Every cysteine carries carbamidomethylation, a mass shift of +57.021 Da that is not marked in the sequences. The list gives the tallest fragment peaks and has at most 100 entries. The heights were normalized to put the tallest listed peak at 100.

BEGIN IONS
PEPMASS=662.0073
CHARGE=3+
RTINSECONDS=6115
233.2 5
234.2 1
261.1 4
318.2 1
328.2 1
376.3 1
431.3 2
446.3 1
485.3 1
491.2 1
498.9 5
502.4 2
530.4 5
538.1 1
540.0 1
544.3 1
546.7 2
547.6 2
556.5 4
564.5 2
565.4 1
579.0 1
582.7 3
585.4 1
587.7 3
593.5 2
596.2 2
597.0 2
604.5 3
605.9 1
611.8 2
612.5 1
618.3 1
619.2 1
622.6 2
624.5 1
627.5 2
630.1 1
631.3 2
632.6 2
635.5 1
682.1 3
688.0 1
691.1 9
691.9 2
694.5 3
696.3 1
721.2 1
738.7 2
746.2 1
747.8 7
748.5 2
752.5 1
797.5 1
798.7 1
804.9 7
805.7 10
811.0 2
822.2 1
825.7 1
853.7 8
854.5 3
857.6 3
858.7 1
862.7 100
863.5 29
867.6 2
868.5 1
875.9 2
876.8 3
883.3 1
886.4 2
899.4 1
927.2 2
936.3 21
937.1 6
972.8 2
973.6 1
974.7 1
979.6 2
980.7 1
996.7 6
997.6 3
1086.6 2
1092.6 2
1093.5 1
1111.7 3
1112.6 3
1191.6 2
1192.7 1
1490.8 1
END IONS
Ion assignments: 694.5 -> y(6) | 857.6 -> y(7) +Y | 691.1 -> y(12)^2+ | 747.8 -> y(13)^2+ +L | 804.9 -> y(14)^2+ +D | 862.7 -> y(15)^2+ +D | 936.3 -> y(16)^2+ +F | 261.1 -> b(2) +LF | 604.5 -> b(5) +DDL | 875.9 -> b(15)^2+ | 682.1 -> y(12)-H2O^2+ | 927.2 -> y(16)-H2O^2+ | 233.2 -> a(2) | 858.7 -> y(7) iso1
Sequence: LFDDLASHLDYTFLVSK
Estimated probability: 0.99
Alternative assignments: n/a
Chemical formula: C93H138N20O28
Precursor error: +0.6 ppm
Share of listed intensity explained: 48%
Backbone bonds with an ion: 8 of 16
From protein: Uncharacterized protein (mhp493, Q600G2)
Residues: 421-437
Species: Mesomycoplasma hyopneumoniae
Observed mass: 1983.000 Da
Cleavage: one end was not made by the enzyme

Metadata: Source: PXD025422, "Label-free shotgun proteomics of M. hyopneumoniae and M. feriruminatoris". The study covers Mesomycoplasma hyopneumoniae 232 and Mycoplasma feriruminatoris. The sample: strain: 232; material: cells; medium: Hayflick medium without glucose with 0.5% sodium pyruvate; time: 48 h growth. Digestion enzyme: trypsin. Instrument = LTQ Orbitrap Velos; fragmentation = CID. MS2 resolution: low (0.5 m/z tolerance).